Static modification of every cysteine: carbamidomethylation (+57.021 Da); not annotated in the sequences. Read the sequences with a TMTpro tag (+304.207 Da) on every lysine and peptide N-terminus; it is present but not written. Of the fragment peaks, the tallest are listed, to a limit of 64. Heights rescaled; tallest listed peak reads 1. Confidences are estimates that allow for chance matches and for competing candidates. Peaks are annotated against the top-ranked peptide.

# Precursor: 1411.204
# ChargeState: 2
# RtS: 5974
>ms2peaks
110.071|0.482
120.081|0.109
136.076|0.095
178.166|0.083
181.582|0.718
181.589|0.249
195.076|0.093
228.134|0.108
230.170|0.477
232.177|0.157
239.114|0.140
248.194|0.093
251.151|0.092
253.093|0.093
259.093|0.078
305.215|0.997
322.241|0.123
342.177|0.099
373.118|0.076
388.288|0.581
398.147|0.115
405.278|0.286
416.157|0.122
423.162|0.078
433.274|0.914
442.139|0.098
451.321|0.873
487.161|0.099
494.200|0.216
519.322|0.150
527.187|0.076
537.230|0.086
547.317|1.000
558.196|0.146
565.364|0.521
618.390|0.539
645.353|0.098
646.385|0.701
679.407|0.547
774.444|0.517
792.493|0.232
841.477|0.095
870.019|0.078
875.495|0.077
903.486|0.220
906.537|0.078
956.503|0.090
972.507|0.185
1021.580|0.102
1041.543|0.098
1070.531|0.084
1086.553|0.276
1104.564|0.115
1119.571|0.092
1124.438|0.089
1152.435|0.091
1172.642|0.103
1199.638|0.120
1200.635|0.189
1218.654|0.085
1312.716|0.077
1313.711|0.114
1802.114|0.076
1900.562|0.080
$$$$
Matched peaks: y1 (451.321), y2 (565.364), y3 (679.407), y4 (792.493), y5 (906.537), b1 (433.274), b2 (547.317), b3 (646.385), b4 (774.444), b5 (903.486), b6-H3PO4 (972.507), b7-H3PO4 (1086.553), b8-H3PO4 (1199.638), b9-H3PO4 (1312.716), a1 (405.278), a2 (519.322), a3 (618.390), a5 (875.495), VQ internal (228.134), NVQ internal (342.177), Imm-F (120.081), whole tag (305.215), b9-H3PO4 iso1 (1313.711)
Candidate: QNVQES[Phospho]NILFEDNNLNNK
Match confidence: high
Intensity explained: 58%
Bonds covered: 10 of 17
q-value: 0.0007
Species: Plasmodium falciparum
Observed mass: 2820.393 Da
Order not fixed by the main ion series: S6-N13

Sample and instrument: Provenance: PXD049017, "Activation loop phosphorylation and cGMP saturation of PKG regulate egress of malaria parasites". This one is from Plasmodium falciparum 3D7. Experimental condition: strain: 3D7; material: schizonts; treatment: compound 2 for 2 h then washout for 15 min; extract: phosphopeptides (SMOAC TiO2 and Fe-NTA), high pH reversed-phase fraction; tmt mix: PKG-GFP control, pkg T695A and pkg T695E lines (rapamycin treated), 3 biological x 2 technical replicates; fraction: 4. Protease for the digest: trypsin. Spectra were recorded on Orbitrap Eclipse using HCD fragmentation.